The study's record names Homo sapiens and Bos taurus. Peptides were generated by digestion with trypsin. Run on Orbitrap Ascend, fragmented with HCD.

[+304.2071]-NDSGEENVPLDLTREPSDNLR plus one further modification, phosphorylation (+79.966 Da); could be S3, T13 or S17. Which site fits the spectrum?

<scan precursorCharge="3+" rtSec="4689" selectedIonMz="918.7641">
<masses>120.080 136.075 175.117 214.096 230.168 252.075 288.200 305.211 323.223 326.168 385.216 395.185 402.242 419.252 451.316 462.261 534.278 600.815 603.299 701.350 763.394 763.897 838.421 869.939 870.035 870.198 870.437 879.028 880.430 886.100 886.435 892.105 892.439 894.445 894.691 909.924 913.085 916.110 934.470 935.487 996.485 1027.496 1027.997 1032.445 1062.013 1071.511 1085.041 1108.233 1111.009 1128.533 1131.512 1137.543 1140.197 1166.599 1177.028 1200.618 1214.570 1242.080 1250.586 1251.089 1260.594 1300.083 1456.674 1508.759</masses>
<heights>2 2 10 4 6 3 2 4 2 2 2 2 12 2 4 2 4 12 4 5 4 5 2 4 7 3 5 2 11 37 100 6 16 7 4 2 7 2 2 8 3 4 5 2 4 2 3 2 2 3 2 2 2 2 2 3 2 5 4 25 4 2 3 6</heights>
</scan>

The peptide is [+304.2071]-NDS[+79.9663]GEENVPLDLTREPSDNLR; the site is S3. Agreement with y10^2+ at 600.815, y13^2+ at 763.394 and y18^2+ at 1027.496 is found for S3 but not for T13. What is seen for y10^2+ at 600.815, y6 at 701.350 and y13^2+ at 763.394 fits S3 and does not fit S17.

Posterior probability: 99%
Fragment matches: 175.117: y1, 288.200: y2, 402.242: y3, 701.350: y6, 1200.618: y10, 600.815: y10^2+, 763.394: y13^2+, 934.470: y16^2+, 1027.496: y18^2+, 1111.009: y19^2+, 419.252: b1, 534.278: b2, 1177.028: b18^2+, 385.216: y3-NH3, 1508.759: y13-NH3, 1062.013: y19-H3PO4^2+, 603.299: b3-H3PO4, 1032.445: b7-H3PO4, 1131.512: b8-H3PO4, 1456.674: b11-H3PO4, 886.100: parent-H3PO4^3+, 913.085: parent-NH3^3+, 326.168: int PLD, 305.211: whole tag, 763.897: y13^2+ 13C, 886.435: parent-H3PO4^3+ 13C, 1027.997: y18^2+ 13C